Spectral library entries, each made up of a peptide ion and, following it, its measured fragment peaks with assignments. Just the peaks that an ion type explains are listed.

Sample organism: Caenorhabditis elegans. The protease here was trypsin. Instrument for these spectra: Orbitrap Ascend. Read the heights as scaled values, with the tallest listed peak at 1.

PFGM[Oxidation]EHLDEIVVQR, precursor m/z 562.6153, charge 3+
mz 102.055 intens 0.167 (imm(E))
mz 110.071 intens 0.166 (imm(H))
mz 120.081 intens 1.000 (imm(F))
mz 175.119 intens 0.314 (y(1))
mz 217.133 intens 0.577 (a(2))
mz 358.145 intens 0.270 (b(6)++)
mz 402.245 intens 0.297 (y(3))
mz 472.201 intens 0.174 (b(8)++)
mz 501.314 intens 0.467 (y(4))
mz 536.724 intens 0.481 (b(9)++)
mz 541.283 intens 0.313 (parent-CH4SO+++)
mz 593.267 intens 0.166 (b(10)++)
mz 614.397 intens 0.227 (y(5))
mz 689.360 intens 0.309 (y(12)-CH4SO++)
mz 715.286 intens 0.255 (b(6))
mz 721.358 intens 0.951 (y(12)++)
mz 743.440 intens 0.393 (y(6))
mz 762.894 intens 0.465 (y(13)-CH4SO++)
mz 794.893 intens 0.962 (y(13)++)
mz 858.468 intens 0.790 (y(7))
mz 971.552 intens 0.406 (y(8))
Probability correct: 0.95